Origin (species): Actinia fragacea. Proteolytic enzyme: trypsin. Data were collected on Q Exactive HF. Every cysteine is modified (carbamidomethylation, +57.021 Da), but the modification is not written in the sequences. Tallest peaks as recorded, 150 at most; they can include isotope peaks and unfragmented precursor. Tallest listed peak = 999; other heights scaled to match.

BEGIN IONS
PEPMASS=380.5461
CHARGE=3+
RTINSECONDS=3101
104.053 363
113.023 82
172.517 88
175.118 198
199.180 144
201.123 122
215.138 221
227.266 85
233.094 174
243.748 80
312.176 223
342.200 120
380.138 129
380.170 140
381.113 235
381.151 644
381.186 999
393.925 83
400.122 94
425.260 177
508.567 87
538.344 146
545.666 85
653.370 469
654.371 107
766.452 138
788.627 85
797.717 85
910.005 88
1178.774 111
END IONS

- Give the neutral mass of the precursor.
  Result 1138.616 Da; calc: (m/z − 1.00728) × 3.

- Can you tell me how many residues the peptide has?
  It has 9 residues.

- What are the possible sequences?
  MELIDIIHR
Chance of being right: 0.99

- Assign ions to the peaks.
    104.053 imm M
  175.118 y1
  233.094 a2
  312.176 y2
  342.200 internal LID
  425.260 y3
  538.344 y4
  653.370 y5
  654.371 y5 M+1
  766.452 y6